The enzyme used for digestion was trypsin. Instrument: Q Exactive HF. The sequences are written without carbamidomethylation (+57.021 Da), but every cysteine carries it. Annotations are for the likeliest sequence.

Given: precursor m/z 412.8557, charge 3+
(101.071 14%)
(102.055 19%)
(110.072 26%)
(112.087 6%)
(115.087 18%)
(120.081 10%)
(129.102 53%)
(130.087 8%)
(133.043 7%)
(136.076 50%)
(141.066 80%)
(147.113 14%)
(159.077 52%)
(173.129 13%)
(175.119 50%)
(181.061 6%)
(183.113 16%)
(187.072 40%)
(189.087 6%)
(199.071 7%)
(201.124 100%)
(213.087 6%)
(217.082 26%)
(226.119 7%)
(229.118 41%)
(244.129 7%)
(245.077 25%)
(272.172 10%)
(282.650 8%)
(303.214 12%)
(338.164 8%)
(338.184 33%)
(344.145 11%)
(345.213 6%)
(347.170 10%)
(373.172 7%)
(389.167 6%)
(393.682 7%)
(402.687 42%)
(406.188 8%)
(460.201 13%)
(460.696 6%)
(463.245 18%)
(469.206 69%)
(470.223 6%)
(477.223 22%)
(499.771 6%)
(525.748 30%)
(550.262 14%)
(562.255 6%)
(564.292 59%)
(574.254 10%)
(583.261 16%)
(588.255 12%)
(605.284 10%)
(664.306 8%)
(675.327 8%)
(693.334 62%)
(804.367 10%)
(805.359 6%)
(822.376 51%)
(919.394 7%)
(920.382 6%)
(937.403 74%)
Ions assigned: imm E 102.055; imm R-NH3 112.087; imm C(cam) 133.043; a2 159.077; y1 175.119; b2 187.072; int. DL-CO 201.124; int. DE-CO 217.082; int. DL 229.118; int. DE 245.077; y4(2+) 282.650; y2 303.214; y5-H2O(2+) 338.164; int. DLD 344.145; y5(2+) 347.170; y6-H2O(2+) 402.687; y7-H2O(2+) 460.201; y7-NH3(2+) 460.696; y3 463.245; y7(2+) 469.206; y8(2+) 525.748; y4 564.292; y9-H2O(2+) 574.254; y9(2+) 583.261; y5-H2O 675.327; y5 693.334; y6-H2O 804.367; y6 822.376; y7-H2O 919.394; y7-NH3 920.382; y7 937.403
ID: ADLDEETCKR
Posterior probability: 0.99
Modifications: only the fixed ones
Theoretical neutral mass: 1235.5452 Da
Precursor mass error: +0.0 ppm
Cleavages seen: 9 of 9
Residues the ladder does not order: none